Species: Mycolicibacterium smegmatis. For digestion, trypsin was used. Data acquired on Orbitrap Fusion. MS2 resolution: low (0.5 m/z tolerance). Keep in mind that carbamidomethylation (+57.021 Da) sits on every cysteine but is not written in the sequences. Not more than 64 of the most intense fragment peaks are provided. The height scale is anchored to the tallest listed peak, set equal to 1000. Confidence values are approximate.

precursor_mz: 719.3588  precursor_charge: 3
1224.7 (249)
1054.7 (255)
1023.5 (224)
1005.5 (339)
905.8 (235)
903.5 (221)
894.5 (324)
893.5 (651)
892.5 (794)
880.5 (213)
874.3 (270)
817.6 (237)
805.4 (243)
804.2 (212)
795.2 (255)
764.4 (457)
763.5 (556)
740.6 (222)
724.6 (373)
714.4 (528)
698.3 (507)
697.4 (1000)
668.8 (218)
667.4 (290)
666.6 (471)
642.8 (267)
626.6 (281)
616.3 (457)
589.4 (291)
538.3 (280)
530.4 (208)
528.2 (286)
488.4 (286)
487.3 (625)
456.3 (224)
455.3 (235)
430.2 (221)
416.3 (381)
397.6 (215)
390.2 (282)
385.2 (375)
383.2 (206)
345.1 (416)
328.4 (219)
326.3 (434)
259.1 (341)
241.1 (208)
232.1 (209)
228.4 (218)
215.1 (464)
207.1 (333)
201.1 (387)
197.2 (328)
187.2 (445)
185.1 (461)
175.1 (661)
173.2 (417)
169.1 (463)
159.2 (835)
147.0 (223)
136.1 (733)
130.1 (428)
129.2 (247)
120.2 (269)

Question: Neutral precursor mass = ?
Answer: 2155.055 Da = 3 × (m/z − 1.00728).

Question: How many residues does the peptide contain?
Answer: Residues: 19.

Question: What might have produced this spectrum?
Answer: ERDPQAPVEELEFEAAIGR, probability 99%

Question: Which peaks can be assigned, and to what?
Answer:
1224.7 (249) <n/a>
1054.7 (255) <n/a>
1023.5 (224) <n/a>
1005.5 (339) <y(9)+>
905.8 (235) <n/a>
903.5 (221) <n/a>
894.5 (324) <n/a>
893.5 (651) <n/a>
892.5 (794) <y(8)+>
880.5 (213) <n/a>
874.3 (270) <n/a>
817.6 (237) <n/a>
805.4 (243) <n/a>
804.2 (212) <n/a>
795.2 (255) <n/a>
764.4 (457) <n/a>
763.5 (556) <y(7)+>
740.6 (222) <n/a>
724.6 (373) <n/a>
714.4 (528) <n/a>
698.3 (507) <n/a>
697.4 (1000) <b(6)+ or b(12)++>
668.8 (218) <n/a>
667.4 (290) <n/a>
666.6 (471) <n/a>
642.8 (267) <n/a>
626.6 (281) <n/a>
616.3 (457) <y(6)+>
589.4 (291) <n/a>
538.3 (280) <n/a>
530.4 (208) <n/a>
528.2 (286) <n/a>
488.4 (286) <n/a>
487.3 (625) <y(5)+>
456.3 (224) <n/a>
455.3 (235) <n/a>
430.2 (221) <n/a>
416.3 (381) <y(4)+>
397.6 (215) <n/a>
390.2 (282) <n/a>
385.2 (375) <n/a>
383.2 (206) <b(3)-H2O+>
345.1 (416) <y(3)+>
328.4 (219) <n/a>
326.3 (434) <n/a>
259.1 (341) <n/a>
241.1 (208) <n/a>
232.1 (209) <y(2)+>
228.4 (218) <n/a>
215.1 (464) <n/a>
207.1 (333) <n/a>
201.1 (387) <b(3)++>
197.2 (328) <n/a>
187.2 (445) <n/a>
185.1 (461) <n/a>
175.1 (661) <y(1)+>
173.2 (417) <y(3)++>
169.1 (463) <n/a>
159.2 (835) <n/a>
147.0 (223) <n/a>
136.1 (733) <n/a>
130.1 (428) <n/a>
129.2 (247) <n/a>
120.2 (269) <immonium F>

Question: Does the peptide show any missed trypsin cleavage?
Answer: After R2; 1 in total.

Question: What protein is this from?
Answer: Transcriptional regulator, XRE family (MSMEI_6103, I7GG98), residues 17 to 35.

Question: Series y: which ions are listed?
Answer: y1, y2, y3, y4, y5, y6, y7, y8 and y9.

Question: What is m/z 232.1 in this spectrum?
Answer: m/z 232.1 corresponds to y(2)+, i.e. the last 2 residues (GR), charge 1+.